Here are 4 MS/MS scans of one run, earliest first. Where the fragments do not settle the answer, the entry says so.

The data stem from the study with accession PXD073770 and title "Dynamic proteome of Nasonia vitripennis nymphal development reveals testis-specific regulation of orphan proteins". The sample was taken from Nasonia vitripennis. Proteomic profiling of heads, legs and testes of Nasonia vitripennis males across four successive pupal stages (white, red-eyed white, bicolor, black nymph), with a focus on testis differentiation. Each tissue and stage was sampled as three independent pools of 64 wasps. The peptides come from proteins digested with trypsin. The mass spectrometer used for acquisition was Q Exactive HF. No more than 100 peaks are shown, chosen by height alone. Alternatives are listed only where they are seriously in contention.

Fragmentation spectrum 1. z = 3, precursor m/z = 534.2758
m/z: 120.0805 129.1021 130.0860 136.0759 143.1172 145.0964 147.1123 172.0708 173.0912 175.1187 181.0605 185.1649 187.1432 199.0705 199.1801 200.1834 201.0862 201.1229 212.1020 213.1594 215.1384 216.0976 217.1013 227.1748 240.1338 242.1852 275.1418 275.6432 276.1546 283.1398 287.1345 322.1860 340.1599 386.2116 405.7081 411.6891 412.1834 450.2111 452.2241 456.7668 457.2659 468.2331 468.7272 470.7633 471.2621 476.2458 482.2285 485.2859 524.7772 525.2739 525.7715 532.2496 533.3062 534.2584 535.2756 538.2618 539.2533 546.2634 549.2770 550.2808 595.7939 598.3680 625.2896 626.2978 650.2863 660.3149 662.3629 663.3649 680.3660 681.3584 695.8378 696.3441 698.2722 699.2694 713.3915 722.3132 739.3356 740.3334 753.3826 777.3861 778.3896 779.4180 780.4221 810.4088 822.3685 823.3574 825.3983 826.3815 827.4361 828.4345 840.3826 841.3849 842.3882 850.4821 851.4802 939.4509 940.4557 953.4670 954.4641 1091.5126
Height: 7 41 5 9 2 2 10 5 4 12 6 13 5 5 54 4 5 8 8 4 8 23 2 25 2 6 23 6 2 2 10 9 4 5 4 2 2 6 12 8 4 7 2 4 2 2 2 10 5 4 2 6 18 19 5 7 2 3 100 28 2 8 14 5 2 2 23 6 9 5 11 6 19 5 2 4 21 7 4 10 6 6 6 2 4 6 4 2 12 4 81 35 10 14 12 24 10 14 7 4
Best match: LKPNAGN[Deamidated]GADLPNYR
Confidence in the match: probable, 90%
Lower-ranked matches: LKPN[Deamidated]AGNGADLPNYR (outside chance, 5%)
Localization is not certain.
Monoisotopic mass: 1599.8005 Da
Error: +3.2 ppm
Bonds covered: 8 of 14
Taxon: Nasonia vitripennis
Peak identities, assuming the first: 136.0759 is imm. Y | 175.1187 is y1 | 242.1852 is b2 | 275.1418 is y4++ | 275.6432 is y4++ M+1 | 283.1398 is PNA internal | 340.1599 is PNAG internal | 452.2241 is y3 | 532.2496 is y4-NH3 | 539.2533 is y10++ | 549.2770 is y4 | 550.2808 is y4 M+1 | 662.3629 is y5 | 663.3649 is y5 M+1 | 753.3826 is b8 | 777.3861 is y6 | 778.3896 is y6 M+1 | 939.4509 is b10 | 940.4557 is b10 M+1

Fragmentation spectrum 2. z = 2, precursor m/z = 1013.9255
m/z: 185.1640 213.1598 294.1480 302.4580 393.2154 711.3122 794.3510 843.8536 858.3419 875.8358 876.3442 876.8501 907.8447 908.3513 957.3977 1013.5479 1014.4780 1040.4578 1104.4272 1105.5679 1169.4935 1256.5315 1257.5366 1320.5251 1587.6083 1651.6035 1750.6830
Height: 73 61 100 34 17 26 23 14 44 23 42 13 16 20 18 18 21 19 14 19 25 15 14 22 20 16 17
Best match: IVYGGGC[Carbamidomethyl]SEM[Dioxidation]VMSC[Carbamidomethyl]AVM[Oxidation]K
Confidence in the match: outside chance, 20%
Lower-ranked matches: IVYGGGC[Carbamidomethyl]SEMVM[Dioxidation]SC[Carbamidomethyl]AVM[Oxidation]K (outside chance, 15%)
Localization is not certain.
Peak identities, assuming the first: 185.1640 is a2 | 213.1598 is b2 | 294.1480 is y2 | 393.2154 is y3 | 711.3122 is y6 | 794.3510 is b8 | 907.8447 is y16++ | 908.3513 is y16++ M+1 | 1040.4578 is y9-CH4SO | 1169.4935 is y10-CH4SO | 1256.5315 is y11-CH4SO | 1257.5366 is y11-CH4SO M+1 | 1320.5251 is y11 | 1651.6035 is y15 | 1750.6830 is y16-CH4SO

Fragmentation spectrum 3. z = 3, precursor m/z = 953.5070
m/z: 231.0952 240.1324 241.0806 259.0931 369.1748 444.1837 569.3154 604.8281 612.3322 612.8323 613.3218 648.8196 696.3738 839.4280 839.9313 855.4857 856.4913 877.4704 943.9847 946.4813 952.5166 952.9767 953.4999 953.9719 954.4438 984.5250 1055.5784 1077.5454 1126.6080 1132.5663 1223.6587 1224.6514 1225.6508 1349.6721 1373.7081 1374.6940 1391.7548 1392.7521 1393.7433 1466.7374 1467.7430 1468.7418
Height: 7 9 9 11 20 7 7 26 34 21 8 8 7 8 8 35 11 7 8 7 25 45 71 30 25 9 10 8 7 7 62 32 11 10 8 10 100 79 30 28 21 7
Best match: EEPAKKEEAAAVAAAPAPAAEPVAAAVAEK picked at isotope +1
Confidence in the match: uncertain, 60%
Peak identities: 231.0952 is a2 | 240.1324 is AAP internal | 241.0806 is b2-H2O | 259.0931 is b2 | 369.1748 is PAAE internal | 612.3322 is y13++ | 612.8323 is y13++ M+1 | 696.3738 is y15++ | 855.4857 is y9 | 856.4913 is y9 M+1 | 984.5250 is y10 | 1055.5784 is y11 | 1126.6080 is y12 | 1223.6587 is y13 | 1224.6514 is y13 M+1 | 1225.6508 is y13 M+2 | 1374.6940 is y15-NH3 | 1391.7548 is y15 | 1392.7521 is y15 M+1 | 1393.7433 is y15 M+2 | 1466.7374 is b15 | 1467.7430 is b15 M+1 | 1468.7418 is b15 M+2

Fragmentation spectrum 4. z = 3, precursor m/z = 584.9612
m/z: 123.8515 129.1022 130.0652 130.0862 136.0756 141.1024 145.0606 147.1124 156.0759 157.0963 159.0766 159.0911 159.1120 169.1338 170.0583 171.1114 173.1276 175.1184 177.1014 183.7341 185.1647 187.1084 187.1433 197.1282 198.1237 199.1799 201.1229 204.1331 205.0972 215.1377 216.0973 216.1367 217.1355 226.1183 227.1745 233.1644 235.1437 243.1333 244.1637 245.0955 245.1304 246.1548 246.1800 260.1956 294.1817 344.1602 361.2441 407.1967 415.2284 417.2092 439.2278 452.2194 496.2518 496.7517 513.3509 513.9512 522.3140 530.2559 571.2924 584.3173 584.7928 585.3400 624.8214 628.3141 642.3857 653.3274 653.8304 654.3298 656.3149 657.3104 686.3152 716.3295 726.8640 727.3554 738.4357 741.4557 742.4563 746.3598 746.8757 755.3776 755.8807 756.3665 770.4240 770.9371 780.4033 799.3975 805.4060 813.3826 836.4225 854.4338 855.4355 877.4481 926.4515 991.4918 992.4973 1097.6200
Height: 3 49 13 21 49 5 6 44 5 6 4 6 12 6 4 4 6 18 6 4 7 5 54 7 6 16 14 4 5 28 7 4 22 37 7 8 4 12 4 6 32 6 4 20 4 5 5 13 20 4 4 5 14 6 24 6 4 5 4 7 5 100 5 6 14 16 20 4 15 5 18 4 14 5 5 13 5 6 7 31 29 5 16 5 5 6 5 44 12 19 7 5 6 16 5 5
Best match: GSVGFGSGLHGW[Dioxidation]AFTLK
Confidence in the match: probable, 85%
Monoisotopic mass: 1751.8631 Da
Error: -0.8 ppm
Bonds covered: 10 of 16
Taxon: Nasonia vitripennis
Peak identities: 129.1022 is y1-H2O | 130.0862 is y1-NH3 | 145.0606 is b2 | 147.1124 is y1 | 159.0911 is imm. W | 216.1367 is a3 | 226.1183 is b3-H2O | 260.1956 is y2 | 361.2441 is y3 | 496.2518 is y8++ | 496.7517 is y8++ M+1 | 624.8214 is y11++ | 653.3274 is y12++ | 653.8304 is y12++ M+1 | 654.3298 is y12++ M+2 | 726.8640 is y13++ | 755.3776 is y14++ | 755.8807 is y14++ M+1 | 836.4225 is y7-H2O | 854.4338 is y7 | 855.4355 is y7 M+1 | 991.4918 is y8 | 992.4973 is y8 M+1